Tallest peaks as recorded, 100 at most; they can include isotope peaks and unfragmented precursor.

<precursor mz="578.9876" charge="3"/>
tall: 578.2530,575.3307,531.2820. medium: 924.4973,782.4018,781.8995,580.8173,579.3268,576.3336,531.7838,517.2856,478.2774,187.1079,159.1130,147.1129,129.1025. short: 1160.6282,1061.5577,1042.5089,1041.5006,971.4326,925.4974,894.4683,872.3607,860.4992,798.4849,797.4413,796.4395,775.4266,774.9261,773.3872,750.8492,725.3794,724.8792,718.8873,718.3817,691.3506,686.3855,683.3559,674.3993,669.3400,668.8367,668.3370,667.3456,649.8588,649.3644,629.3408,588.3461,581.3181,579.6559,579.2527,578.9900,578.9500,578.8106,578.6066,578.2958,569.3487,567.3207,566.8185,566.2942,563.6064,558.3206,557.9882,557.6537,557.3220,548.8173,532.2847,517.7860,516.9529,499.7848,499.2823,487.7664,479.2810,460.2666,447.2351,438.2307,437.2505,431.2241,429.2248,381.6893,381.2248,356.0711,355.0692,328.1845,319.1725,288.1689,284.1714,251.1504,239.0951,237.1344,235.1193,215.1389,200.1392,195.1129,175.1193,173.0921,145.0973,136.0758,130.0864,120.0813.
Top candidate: SVLHM[+15.9949]VIQHVPPPHK
Estimated probability: 0.99
Close rivals: none
Modifications: oxidation on M5; Precursor mass error: +0.6 ppm; Matched intensity: 55%; Precursor neutral mass: 1733.941 Da; Residues the ladder does not order: S1-V2, M5-V6
Peak identities:
| m/z | ion |
|---|---|
| 129.1025 | y1-H2O |
| 130.0864 | y1-NH3 |
| 147.1129 | y1 |
| 159.1130 | a2 |
| 187.1079 | b2 |
| 195.1129 | internal PP |
| 235.1193 | internal PH |
| 237.1344 | internal HV |
| 251.1504 | internal LH |
| 284.1714 | y2 |
| 288.1689 | y5++ |
| 381.2248 | y3 |
| 429.2248 | internal PPPH |
| 437.2505 | b4 |
| 460.2666 | y4-H2O |
| 478.2774 | y4 |
| 479.2810 | y4 13C |
| 516.9529 | y13+++ |
| 531.2820 | b9++ |
| 531.7838 | b9++ 13C |
| 532.2847 | b9++ 13C2 |
| 557.6537 | prec-CH4SO+++ |
| 557.9882 | prec-CH4SO+++ 13C |
| 558.3206 | prec-CH4SO+++ 13C2 |
| 575.3307 | y5 |
| 576.3336 | y5 13C |
| 578.9900 | prec+++ |
| 580.8173 | b10++ |
| 581.3181 | b10++ 13C |
| 629.3408 | b11++ |
| 649.8588 | y11++ |
| 674.3993 | y6 |
| 683.3559 | b6 |
| 686.3855 | y12-CH4SO++ |
| 718.3817 | y12++ |
| 718.8873 | y12++ 13C |
| 774.9261 | y13++ |
| 775.4266 | y13++ 13C |
| 796.4395 | b7 |
| 797.4413 | b7 13C |
| 860.4992 | b8-CH4SO |
| 924.4973 | b8 |
| 925.4974 | b8 13C |
| 1061.5577 | b9 |
| 1160.6282 | b10 |

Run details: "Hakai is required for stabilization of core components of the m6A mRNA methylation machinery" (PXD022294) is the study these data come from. Biological source: Drosophila melanogaster. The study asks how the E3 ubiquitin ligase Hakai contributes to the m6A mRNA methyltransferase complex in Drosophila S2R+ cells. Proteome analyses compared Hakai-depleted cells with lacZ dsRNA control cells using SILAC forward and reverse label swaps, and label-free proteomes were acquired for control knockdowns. Sample details: strain: S2R+; material: cells; genotype: control knockdown (lacZ dsRNA). Proteins were subjected to digestion with trypsin. Instrument = Q Exactive Plus; fragmentation = HCD.